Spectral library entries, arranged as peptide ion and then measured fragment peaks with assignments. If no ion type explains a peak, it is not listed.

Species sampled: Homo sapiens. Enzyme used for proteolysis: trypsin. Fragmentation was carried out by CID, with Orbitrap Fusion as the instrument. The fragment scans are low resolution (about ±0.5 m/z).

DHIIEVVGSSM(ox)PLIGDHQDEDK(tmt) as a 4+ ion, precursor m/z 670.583
376.20 <12.3> = y(1)+
491.28 <4.5> = y(2)+
499.43 <23.4> = y(11)+++
548.45 <8.0> = y(12)+++
583.78 <26.2> = b(11)-H2O++
586.85 <20.0> = y(8)++
592.84 <6.9> = b(11)++
606.34 <9.1> = y(14)+++ or b(17)+++
625.38 <15.8> = y(15)+++
643.32 <10.3> = y(9)++ or b(18)-H2O+++
658.52 <11.3> = y(16)+++
707.27 <5.5> = b(6)+
748.46 <100.0> = y(11)++
754.35 <5.9> = b(14)++
806.38 <9.7> = b(7)+
807.35 <4.3> = b(7)+ M+1
822.11 <11.3> = y(12)++
937.67 <8.6> = y(15)++
Probability correct: 98%

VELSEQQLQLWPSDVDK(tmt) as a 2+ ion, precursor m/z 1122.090
376.25 <4.1> = y(1)+
590.39 <2.8> = y(3)+
792.48 <2.0> = y(5)+
889.46 <100.0> = y(6)+
890.41 <58.3> = y(6)+ M+1
909.34 <4.0> = b(8)-H2O+
927.41 <5.3> = b(8)+
928.48 <2.6> = b(8)+ M+1
1038.41 <3.2> = b(9)-NH3+
1039.47 <2.1> = b(9)-NH3+ M+1
1055.51 <6.9> = b(9)+
1058.49 <2.2> = y(7)-NH3+
1075.46 <41.2> = y(7)+
1150.52 <3.6> = b(10)-H2O+
1151.57 <6.8> = b(10)-NH3+
1152.55 <2.6> = b(10)-NH3+ M+1
1168.59 <24.1> = b(10)+
1169.55 <21.0> = b(10)+ M+1
1188.60 <11.1> = y(8)+
1299.64 <5.0> = y(9)-NH3+
1316.72 <6.5> = y(9)+
1336.60 <9.5> = b(11)-H2O+
1337.62 <12.9> = b(11)-NH3+
1338.62 <9.7> = b(11)-NH3+ M+1
1354.65 <37.2> = b(11)+
1429.83 <4.7> = y(10)+
1557.84 <2.5> = y(11)+
Probability correct: 99%

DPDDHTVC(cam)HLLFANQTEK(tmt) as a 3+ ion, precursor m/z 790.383
376.22 <13.9> = y(1)+
505.30 <17.3> = y(2)+
539.17 <3.9> = b(9)++
595.85 <15.5> = b(10)++
606.36 <30.9> = y(3)+
607.30 <4.0> = y(3)+ M+1
652.33 <28.7> = b(11)++
716.42 <7.2> = y(4)-H2O+
725.86 <27.5> = b(12)++
734.31 <10.0> = y(4)+
752.13 <100.0> = y(17)+++
761.39 <43.5> = b(13)++
818.46 <13.2> = b(14)++
844.91 <4.5> = y(12)++
848.44 <18.0> = y(5)+
849.32 <5.1> = y(5)+ M+1
882.46 <37.3> = b(15)++
919.46 <15.7> = y(6)+
920.44 <3.9> = y(6)+ M+1
932.98 <15.2> = b(16)++
963.97 <8.3> = y(14)++
988.42 <4.7> = b(17)-H2O++
997.57 <10.8> = b(17)++
1066.54 <13.3> = y(7)+
1179.62 <6.6> = y(8)+
1303.54 <3.8> = b(11)+
Probability correct: 99%

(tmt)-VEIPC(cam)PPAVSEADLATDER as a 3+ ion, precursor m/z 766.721
304.17 <12.9> = y(2)+
419.15 <17.2> = y(3)+
463.24 <14.0> = b(6)++
511.74 <8.9> = b(7)++
520.19 <40.8> = y(4)+
521.15 <5.3> = y(4)+ M+1
547.40 <36.2> = b(8)++
571.35 <42.1> = b(3)+
573.30 <8.4> = y(5)-H2O+
591.23 <40.1> = y(5)+
596.89 <64.1> = b(9)++
603.41 <6.1> = y(11)++
640.33 <8.4> = b(10)++
695.94 <7.7> = b(11)-H2O++
726.85 <18.5> = y(14)-H2O++
731.39 <6.1> = b(12)-H2O++
735.93 <87.6> = y(14)++
740.50 <24.6> = b(12)++
797.97 <27.4> = b(13)++
819.33 <24.1> = y(7)+
820.26 <6.4> = y(7)+ M+1
828.41 <100.0> = b(5)+
829.39 <15.8> = b(5)+ M+1
854.36 <27.2> = b(14)++
864.45 <7.5> = y(16)++
890.09 <93.6> = b(15)++
940.60 <38.9> = b(16)++
998.13 <5.5> = b(17)++
1001.47 <6.4> = y(9)-H2O+
1002.39 <7.8> = y(9)-NH3+
1019.37 <11.0> = y(9)+
1088.47 <6.8> = y(10)-H2O+
1093.51 <11.8> = b(8)+
1106.44 <39.4> = y(10)+
1107.36 <11.1> = y(10)+ M+1
1192.59 <26.8> = b(9)+
1193.60 <7.0> = b(9)+ M+1
1205.52 <13.7> = y(11)+
Probability correct: 99%